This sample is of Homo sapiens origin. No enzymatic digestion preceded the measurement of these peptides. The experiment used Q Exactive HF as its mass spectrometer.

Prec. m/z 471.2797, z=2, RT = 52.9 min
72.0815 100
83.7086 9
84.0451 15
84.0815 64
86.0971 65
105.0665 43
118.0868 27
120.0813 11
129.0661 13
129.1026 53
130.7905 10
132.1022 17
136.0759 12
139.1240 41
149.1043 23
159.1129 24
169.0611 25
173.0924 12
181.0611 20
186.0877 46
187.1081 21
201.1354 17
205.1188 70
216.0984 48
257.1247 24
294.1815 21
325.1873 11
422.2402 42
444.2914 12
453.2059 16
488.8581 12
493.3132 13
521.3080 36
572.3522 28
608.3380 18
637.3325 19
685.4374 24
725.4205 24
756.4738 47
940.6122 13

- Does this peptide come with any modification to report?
  No, none to report.

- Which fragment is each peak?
  y1 +I = 132.10; y4 +RVG = 444.29; y5 +Q = 572.35; y6 +L = 685.44; y7 +A = 756.47; b2 +GQ = 186.09; b3 +A = 257.12; b2-NH3 = 169.06; imm V = 72.08; imm Q-NH3 = 84.05; imm L/I = 86.10

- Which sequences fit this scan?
  GQALQRVGI
ID confidence: secure, 99%

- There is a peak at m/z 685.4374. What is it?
  The peak at m/z 685.4374 is assigned to y6, which represents the last 6 residues (LQRVGI), charge 1+.

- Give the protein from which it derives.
  Tryptase beta-2 (TPSB2, P20231), residues 23 to 31 (not unique: other genes encoding it, 1).

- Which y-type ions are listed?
  y1, y4, y5, y6 and y7.

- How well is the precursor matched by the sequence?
  The computed m/z is 471.2800; the error is therefore -0.6 ppm.